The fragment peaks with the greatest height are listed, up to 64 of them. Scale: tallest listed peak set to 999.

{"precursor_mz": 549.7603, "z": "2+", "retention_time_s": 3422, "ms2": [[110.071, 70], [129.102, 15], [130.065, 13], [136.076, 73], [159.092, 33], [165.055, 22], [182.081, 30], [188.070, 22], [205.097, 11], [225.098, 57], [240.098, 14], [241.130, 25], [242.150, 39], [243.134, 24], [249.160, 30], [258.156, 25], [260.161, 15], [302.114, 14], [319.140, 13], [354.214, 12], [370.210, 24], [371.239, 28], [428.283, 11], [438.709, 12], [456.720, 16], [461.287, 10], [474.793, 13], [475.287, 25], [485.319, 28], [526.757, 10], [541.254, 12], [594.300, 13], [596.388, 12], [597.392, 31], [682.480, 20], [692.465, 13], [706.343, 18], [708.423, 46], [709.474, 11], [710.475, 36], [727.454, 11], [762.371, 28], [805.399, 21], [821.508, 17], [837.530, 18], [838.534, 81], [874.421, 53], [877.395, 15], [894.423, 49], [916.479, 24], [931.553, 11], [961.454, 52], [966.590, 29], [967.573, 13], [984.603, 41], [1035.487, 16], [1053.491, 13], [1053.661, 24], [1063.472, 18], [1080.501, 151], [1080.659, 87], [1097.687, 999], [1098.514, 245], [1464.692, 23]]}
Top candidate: HSGPSKWNW
Conf.: highly likely
Competing matches: nothing close
Modified residues: none | Molecular formula: C51H67N15O13 | Monoisotopic mass: 1097.5043 Da | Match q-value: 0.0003 | Protein's organism: Homo sapiens | Stretches of unproven order: G3-K6
Assigned peaks: y1 at 205.097; y2 at 319.140; y7 at 874.421; y8 at 961.454; b2 at 225.098; b6 at 594.300; b8 at 894.423; y2-NH3 at 302.114; b7-H2O at 762.371; b8-NH3 at 877.395; b8-H2O 2+ at 438.709; parent at 1098.514; imm(H) at 110.071; imm(W) at 159.092
Looks chimeric with: TRIPKIQQL (2+), giving b2 at 258.156; y2 at 260.161; b3 at 371.239; b5 at 596.388; b6 at 709.474; b7 at 837.530

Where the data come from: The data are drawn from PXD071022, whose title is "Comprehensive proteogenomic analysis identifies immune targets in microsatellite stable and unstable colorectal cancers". Organism(s): Homo sapiens. Sample conditions: material: primary tumor tissue (colon); clinical group: colorectal adenocarcinoma; extract: HLA class I peptides (W6/32 immunoprecipitation). A protease was not used on the sample before the peptides were measured. Spectra were acquired on Orbitrap Ascend.